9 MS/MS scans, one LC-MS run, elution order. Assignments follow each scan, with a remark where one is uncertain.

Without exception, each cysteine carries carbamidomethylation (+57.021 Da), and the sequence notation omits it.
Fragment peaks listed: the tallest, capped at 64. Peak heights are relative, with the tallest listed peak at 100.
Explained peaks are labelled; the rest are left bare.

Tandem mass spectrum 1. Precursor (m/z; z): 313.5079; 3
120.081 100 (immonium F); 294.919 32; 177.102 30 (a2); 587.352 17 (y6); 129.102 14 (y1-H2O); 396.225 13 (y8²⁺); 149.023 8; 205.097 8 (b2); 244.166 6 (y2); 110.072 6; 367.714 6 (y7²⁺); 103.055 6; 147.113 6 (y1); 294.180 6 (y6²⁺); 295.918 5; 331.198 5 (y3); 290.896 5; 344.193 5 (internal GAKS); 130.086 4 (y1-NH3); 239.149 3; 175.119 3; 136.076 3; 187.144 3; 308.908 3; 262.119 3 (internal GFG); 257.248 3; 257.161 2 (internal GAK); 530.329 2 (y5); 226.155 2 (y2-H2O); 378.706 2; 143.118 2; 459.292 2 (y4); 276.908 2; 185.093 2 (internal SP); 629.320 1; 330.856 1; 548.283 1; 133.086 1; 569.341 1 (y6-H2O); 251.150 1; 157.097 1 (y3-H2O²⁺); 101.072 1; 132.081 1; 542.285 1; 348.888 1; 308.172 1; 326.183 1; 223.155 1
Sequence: FGFGAKSPK
P(correct): 99%
Mods: none
Formula: C45H67N11O11
Explained intensity: 70%
Precursor neutral mass: 937.502 Da

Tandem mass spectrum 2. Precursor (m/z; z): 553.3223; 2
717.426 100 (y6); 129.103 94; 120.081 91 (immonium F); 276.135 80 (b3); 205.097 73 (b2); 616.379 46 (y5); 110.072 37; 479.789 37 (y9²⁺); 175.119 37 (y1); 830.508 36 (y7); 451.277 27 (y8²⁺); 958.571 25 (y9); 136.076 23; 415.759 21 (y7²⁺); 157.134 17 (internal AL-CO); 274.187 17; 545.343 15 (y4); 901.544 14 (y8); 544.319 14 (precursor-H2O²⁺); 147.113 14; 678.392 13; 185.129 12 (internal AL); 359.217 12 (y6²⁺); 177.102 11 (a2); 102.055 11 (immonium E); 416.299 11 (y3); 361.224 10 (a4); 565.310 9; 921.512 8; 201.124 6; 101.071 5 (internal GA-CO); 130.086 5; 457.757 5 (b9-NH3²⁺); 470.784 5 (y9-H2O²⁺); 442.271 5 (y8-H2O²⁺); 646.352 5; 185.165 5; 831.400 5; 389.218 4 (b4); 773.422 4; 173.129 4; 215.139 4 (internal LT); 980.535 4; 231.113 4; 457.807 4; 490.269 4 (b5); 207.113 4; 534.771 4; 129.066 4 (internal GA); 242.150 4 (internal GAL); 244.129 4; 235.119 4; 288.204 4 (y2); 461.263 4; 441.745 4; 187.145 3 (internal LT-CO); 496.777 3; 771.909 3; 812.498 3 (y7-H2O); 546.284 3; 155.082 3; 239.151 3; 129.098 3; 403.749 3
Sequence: FGALTAEKLR
P(correct): 99%
Mods: none
Formula: C50H84N14O14
Explained intensity: 71%
Precursor neutral mass: 1104.630 Da

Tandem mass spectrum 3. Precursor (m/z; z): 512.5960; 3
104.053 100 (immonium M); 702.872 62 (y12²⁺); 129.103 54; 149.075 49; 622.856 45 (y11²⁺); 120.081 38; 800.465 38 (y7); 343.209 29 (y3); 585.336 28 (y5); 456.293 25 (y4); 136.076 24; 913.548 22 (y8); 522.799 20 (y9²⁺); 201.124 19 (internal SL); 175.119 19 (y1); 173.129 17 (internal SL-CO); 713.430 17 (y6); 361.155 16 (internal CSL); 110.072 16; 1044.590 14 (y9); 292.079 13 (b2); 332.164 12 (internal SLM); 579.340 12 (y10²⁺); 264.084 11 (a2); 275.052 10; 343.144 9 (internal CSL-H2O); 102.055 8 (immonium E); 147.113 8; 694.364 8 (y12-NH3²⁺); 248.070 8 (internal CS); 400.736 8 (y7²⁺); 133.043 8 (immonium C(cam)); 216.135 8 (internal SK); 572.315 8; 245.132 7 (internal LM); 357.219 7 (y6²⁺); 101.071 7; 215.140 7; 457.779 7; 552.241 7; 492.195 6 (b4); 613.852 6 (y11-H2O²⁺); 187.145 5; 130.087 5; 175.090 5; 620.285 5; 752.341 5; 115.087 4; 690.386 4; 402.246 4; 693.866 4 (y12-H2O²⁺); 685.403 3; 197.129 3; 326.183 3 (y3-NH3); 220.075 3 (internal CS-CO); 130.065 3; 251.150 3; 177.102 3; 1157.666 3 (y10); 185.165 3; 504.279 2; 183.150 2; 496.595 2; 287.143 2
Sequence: MCSLMLSKELPAR
P(correct): 99%
Mods: only the fixed ones
Formula: C64H114N18O19S3
Explained intensity: 67%
Precursor neutral mass: 1534.766 Da

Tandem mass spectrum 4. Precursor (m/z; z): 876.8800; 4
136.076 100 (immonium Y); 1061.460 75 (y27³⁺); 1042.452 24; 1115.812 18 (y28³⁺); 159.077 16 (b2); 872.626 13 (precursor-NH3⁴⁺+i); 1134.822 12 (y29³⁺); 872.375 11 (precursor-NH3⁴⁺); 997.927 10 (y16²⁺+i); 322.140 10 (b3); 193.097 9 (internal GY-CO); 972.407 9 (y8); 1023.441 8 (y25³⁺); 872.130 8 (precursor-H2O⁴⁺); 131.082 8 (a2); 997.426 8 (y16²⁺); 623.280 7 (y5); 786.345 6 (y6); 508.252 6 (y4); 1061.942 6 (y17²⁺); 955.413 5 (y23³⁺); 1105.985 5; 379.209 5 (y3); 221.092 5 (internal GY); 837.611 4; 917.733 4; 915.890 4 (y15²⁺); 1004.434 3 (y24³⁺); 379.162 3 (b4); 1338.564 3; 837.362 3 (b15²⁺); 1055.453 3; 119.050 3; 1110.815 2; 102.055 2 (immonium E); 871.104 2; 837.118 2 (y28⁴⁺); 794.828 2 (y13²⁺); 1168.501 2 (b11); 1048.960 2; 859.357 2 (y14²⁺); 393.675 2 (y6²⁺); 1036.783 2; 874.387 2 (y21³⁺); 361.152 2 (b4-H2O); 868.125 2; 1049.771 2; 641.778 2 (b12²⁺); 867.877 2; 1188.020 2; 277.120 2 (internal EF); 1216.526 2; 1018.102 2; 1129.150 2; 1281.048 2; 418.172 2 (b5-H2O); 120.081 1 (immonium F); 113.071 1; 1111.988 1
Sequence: TGYGGGFNERENVEYIEREESDGEYDEFGR selected as M+1
P(correct): 90%
Mods: none
Formula: C149H211N41O58
Explained intensity: 85%
Precursor neutral mass: 3503.491 Da (M+1 peak)

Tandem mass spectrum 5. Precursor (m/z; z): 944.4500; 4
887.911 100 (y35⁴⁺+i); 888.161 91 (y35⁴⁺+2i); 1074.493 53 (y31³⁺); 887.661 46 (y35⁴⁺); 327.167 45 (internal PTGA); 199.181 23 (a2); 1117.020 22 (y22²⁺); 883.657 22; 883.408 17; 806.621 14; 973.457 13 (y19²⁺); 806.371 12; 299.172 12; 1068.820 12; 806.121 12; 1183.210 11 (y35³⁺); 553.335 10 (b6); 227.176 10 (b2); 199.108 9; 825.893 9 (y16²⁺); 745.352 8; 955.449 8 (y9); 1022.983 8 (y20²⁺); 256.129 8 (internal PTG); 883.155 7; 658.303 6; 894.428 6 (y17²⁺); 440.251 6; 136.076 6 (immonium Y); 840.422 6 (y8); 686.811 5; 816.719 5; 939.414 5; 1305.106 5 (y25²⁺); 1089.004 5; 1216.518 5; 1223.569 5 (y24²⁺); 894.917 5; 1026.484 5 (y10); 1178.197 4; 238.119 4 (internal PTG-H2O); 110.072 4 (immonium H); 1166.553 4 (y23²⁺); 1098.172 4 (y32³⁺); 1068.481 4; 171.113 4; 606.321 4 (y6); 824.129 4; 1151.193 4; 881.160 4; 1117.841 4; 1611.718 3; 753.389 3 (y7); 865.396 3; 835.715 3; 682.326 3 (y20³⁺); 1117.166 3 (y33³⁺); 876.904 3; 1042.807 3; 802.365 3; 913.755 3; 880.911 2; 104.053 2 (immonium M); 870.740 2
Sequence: LIPTGAPGSNEQYNVGMVGTHGLETSHADSFSGSISR selected as M+1
P(correct): 65%
Next best: LIPTGAPGSN[Deamidated]EQYNVGMVGTHGLETSHADSFSGSISR [15%]; LIPTGAPGSNEQ[Deamidated]YNVGMVGTHGLETSHADSFSGSISR [10%]
Precursor neutral mass: 3773.771 Da (M+1 peak)

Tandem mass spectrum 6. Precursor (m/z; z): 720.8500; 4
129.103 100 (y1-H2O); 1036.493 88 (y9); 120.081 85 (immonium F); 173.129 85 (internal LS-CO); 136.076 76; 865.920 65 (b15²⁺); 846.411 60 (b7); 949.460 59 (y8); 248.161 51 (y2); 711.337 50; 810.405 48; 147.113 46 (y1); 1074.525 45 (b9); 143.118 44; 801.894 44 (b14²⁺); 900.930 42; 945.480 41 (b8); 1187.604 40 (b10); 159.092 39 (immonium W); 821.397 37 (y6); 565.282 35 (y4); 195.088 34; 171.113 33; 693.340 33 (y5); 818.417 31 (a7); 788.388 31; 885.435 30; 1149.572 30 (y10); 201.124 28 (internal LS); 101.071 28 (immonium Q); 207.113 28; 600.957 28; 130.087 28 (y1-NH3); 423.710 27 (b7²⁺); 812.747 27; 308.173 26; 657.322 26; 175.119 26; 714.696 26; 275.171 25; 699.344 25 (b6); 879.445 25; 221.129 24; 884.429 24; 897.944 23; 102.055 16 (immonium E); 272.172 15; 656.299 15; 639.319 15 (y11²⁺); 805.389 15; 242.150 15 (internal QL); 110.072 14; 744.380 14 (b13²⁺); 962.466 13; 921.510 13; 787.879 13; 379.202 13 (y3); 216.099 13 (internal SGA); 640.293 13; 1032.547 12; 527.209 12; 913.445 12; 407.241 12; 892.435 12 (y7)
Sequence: GREEINFVEIKGDDQLSGAQQWMTK selected as M+1
P(correct): 85%
Next best: GREEINFVEIKGDDQ[Deamidated]LSGAQQWMTK [5%]
The extra dalton could be deamidation or an isotope peak.
Mods: none
Formula: C124H195N35O42S
Explained intensity: 59%
Precursor neutral mass: 2879.371 Da (M+1 peak)

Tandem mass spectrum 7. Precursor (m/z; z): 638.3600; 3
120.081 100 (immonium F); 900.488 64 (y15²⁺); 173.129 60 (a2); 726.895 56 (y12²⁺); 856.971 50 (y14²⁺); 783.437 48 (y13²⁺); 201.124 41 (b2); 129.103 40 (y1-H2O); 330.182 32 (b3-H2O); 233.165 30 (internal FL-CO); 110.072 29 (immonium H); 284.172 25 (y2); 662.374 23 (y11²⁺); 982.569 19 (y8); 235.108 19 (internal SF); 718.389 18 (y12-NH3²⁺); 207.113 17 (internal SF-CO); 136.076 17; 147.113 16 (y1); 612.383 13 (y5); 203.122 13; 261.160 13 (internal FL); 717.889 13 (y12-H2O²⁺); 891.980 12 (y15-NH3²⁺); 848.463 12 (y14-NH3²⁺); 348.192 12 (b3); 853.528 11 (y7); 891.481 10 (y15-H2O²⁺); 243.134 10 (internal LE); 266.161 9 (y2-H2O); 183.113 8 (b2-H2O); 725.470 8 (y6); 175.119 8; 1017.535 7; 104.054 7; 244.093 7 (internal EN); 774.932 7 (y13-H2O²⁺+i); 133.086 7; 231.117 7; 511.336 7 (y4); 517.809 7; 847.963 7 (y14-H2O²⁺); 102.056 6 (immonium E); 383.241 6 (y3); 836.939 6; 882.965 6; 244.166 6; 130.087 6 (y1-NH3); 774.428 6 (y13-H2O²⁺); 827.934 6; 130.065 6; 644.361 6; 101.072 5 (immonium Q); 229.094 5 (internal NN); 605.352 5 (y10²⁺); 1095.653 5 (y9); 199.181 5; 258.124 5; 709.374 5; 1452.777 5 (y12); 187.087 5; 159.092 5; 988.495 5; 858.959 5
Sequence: ISFLENNLEQLTKVHK
P(correct): 90%
Mods: none
Formula: C86H141N23O26
Explained intensity: 86%
Precursor neutral mass: 1912.058 Da

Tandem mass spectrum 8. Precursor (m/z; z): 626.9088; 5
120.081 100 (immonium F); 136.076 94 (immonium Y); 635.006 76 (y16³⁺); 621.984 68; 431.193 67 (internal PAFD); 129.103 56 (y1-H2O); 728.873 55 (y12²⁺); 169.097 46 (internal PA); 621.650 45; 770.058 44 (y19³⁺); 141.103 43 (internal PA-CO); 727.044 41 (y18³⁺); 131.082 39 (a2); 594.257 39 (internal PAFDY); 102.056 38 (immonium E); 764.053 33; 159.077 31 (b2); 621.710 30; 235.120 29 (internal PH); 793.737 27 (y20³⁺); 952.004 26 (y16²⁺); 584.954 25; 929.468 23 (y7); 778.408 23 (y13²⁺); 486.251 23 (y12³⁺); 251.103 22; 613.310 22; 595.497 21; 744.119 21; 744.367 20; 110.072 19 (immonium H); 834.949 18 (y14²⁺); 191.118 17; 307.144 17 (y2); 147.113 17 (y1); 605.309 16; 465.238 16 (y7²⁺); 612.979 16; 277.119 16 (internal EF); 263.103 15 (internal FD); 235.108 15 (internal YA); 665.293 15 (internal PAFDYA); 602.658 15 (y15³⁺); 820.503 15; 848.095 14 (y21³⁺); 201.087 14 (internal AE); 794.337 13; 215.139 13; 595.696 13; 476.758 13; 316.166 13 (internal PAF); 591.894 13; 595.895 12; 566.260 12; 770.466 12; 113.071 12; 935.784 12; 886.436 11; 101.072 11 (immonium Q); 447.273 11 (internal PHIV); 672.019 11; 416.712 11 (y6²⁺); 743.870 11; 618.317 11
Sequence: ASPAFDYAEFEPHIVPSTKNPHQLFCK
P(correct): 99%
Mods: only the fixed ones
Formula: C144H208N36O41S
Explained intensity: 68%
Precursor neutral mass: 3129.508 Da

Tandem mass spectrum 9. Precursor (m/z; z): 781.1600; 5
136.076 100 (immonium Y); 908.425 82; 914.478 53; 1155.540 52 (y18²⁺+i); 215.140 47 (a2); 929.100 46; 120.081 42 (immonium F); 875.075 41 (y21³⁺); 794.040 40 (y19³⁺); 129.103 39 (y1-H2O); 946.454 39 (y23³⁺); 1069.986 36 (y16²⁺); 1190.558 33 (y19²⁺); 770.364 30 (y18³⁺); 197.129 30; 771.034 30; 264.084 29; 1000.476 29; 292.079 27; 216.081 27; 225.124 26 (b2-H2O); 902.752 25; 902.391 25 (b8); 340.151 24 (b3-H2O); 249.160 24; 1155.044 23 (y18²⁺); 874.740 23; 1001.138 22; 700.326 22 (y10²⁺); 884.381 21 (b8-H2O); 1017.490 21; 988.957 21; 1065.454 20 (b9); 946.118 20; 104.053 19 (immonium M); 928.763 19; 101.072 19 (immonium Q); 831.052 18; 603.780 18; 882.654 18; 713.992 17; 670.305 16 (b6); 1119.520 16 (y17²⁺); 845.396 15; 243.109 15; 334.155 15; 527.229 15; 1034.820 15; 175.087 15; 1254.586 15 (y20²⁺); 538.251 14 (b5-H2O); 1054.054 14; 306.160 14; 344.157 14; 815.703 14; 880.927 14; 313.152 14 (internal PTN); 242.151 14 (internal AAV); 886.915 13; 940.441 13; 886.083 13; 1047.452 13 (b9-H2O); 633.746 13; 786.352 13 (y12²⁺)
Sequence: ELDPTNMTYITN[Deamidated]QAAVYFEKGDYNKCRELCEK
P(correct): 70%
Next best: ELDPTNMTYITNQAAVYFEKGDYNKCRELCEK selected as M+1 [10%]; ELDPTNMTYITNQ[Deamidated]AAVYFEKGDYNKCRELCEK [5%]
Precursor neutral mass: 3900.764 Da

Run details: In terms of species, the sample is from Homo sapiens. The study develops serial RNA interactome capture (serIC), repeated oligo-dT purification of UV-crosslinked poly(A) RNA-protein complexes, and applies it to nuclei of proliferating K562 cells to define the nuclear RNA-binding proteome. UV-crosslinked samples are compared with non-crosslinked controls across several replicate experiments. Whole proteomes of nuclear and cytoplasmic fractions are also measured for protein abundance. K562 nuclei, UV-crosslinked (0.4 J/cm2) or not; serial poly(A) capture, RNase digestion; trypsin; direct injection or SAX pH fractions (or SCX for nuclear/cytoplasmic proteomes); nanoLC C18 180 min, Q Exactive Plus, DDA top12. Conditions of this sample: strain: K562; material: cytoplasmic fraction; extract: total protein; method: nanoLC-MS/MS Q Exactive Plus, data-dependent. The proteins underwent trypsin digestion. Fragmentation type: HCD.